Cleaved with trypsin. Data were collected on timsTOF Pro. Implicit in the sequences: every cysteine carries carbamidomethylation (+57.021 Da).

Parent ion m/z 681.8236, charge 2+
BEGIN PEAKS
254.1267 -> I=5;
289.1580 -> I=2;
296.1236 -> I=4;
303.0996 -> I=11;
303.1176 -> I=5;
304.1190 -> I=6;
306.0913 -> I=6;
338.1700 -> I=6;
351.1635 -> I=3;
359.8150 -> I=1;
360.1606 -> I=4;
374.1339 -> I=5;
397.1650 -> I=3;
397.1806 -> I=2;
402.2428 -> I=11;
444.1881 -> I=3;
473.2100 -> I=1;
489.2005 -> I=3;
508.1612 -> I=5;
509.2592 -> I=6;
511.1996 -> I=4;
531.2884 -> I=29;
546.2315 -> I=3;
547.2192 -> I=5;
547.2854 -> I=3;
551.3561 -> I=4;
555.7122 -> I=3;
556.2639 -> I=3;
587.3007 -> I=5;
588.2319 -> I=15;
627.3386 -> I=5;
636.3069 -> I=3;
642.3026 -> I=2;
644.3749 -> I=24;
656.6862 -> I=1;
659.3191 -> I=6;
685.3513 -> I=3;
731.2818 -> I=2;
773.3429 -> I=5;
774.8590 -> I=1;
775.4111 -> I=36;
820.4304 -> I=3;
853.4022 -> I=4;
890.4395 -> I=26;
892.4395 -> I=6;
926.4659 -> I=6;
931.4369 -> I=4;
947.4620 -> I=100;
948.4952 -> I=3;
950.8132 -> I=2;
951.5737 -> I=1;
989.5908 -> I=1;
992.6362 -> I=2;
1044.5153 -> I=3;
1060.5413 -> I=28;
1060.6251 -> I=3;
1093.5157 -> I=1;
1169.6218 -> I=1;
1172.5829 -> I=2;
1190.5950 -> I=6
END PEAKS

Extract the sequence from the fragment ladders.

A precursor at m/z 681.8236 with charge 2+ means a neutral mass of 1361.633 Da.

Series: y; read from: C-terminus; start: water plus a proton (19.018):
y2 289.1580: +270.1402 = maybe N + R; order not shown
y3 402.2428: +113.0848 = L/I
y4 531.2884: +129.0456 = E
y5 644.3749: +113.0865 = L/I
y6 775.4111: +131.0362 = M
y7 890.4395: +115.0284 = D
y8 947.4620: +57.0225 = G
y9 1060.5413: +113.0793 = L/I
MH+ - last y ion: 302.10 = a gap, left open

With a proton (1.007) as the starting point, the b ladder from the N-terminus reads:
b? 303.0996: +302.0923 = a gap, left open
b? 473.2100: +170.1104 = maybe A + V, or G + L/I; order not shown
b? 588.2319: +115.0219 = D

What the steps support is <gap 302.0923>LGDMLEL<gap 270.1402>; they leave the rest open. Leu and Ile weigh the same, so both are written L.

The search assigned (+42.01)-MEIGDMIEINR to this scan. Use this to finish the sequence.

302.0923: (+42.01)-ME, 302.094 by calculation
270.1402: NR, 270.144 by calculation
Peptide mass: 1361.632 Da (calculated).

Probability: 99%
What each peak is: {"289.1580": "y2", "303.0996": "b2", "360.1606": "DMI internal", "402.2428": "y3", "473.2100": "b4", "489.2005": "DMIE internal", "531.2884": "y4", "588.2319": "b5", "627.3386": "y5-NH3", "644.3749": "y5", "775.4111": "y6", "890.4395": "y7", "947.4620": "y8", "1060.5413": "y9"}